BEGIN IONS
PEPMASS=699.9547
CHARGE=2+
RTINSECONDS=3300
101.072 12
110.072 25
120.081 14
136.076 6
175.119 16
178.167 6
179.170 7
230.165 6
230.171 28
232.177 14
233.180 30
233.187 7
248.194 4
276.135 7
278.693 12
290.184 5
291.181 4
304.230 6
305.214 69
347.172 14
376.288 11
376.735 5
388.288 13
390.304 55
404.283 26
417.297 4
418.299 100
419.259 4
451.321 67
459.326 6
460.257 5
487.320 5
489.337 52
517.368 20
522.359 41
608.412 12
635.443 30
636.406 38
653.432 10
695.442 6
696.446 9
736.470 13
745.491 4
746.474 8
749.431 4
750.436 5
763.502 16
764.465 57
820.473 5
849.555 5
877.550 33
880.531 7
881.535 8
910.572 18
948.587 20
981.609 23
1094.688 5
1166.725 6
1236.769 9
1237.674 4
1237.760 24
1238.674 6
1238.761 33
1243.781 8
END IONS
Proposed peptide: [TMTpro]-IAFQLAK[TMTpro] (prob. 0.99)
Modified residues: a TMTpro tag on the N-terminus and a TMTpro tag on K7
Chemical formula: C54[13C]14H113N11[15N]4O15
Calculated monoisotopic mass: 1397.8892 Da
Explained intensity: 63%
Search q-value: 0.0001
Protein match: Supervillin (Svil, Q8K4L3)
Protein positions: 1574-1580
Taxon: Mus musculus
Neutral mass: 1397.895 Da
Interpreted peaks: immonium Q 101.07, immonium F 120.08, int(FQ) 276.14, whole tag 305.21, int(AFQ) 347.17, a1 390.30, b1 418.30, y1 451.32, int(AFQL) 460.26, b2 489.34, y2 522.36, a3 608.41, y3 635.44, b3 636.41, a4 736.47, y4-H2O 745.49, y4-NH3 746.47, y4 763.50, b4 764.47, a5 849.56, b5 877.55, y5 910.57, b6 948.59, y6 981.61

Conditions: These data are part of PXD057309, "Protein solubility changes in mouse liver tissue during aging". The biological material was derived from Mus musculus. Sample conditions: run type: fraction series; material: liver; fraction: 15. Proteolysis: trypsin. The mass spectrometer used was Orbitrap Exploris 480, with HCD as the fragmentation method.